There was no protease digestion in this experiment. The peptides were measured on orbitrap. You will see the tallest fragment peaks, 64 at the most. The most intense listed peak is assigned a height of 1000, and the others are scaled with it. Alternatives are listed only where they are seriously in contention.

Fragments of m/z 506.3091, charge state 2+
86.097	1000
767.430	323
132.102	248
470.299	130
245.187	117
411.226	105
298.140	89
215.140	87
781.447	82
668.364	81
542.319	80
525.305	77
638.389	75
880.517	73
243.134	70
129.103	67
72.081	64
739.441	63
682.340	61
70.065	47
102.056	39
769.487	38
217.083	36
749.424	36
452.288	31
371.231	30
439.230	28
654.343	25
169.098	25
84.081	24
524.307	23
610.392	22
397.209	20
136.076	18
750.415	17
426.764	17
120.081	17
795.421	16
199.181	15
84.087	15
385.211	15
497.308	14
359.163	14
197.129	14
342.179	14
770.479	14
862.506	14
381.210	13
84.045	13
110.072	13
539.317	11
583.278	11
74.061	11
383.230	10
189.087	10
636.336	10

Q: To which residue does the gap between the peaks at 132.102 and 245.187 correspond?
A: Taking the difference yields 113.085, in agreement with leucine or isoleucine (L/I), residue mass 113.084.

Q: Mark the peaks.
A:
132.102 → y1 +I
245.187 → y2 +L
542.319 → y5 +PAE
769.487 → y7 +KV
243.134 → b2 +LE
371.231 → b3 +K
470.299 → b4 +V
638.389 → b6 +PA
767.430 → b7 +E
880.517 → b8 +L
524.307 → y5-H2O
452.288 → b4-H2O
749.424 → b7-H2O
862.506 → b8-H2O
215.140 → a2
610.392 → a6
739.441 → a7
497.308 → precursor-H2O²⁺
169.098 → internal PA
197.129 → internal VP
298.140 → internal PAE
397.209 → internal VPAE
411.226 → internal PAEL
70.065 → P immonium
72.081 → V immonium
84.045 → E-H2O immonium
84.081 → K-NH3 immonium
86.097 → L/I immonium
102.056 → E immonium

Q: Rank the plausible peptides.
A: LEKVPAELI (high)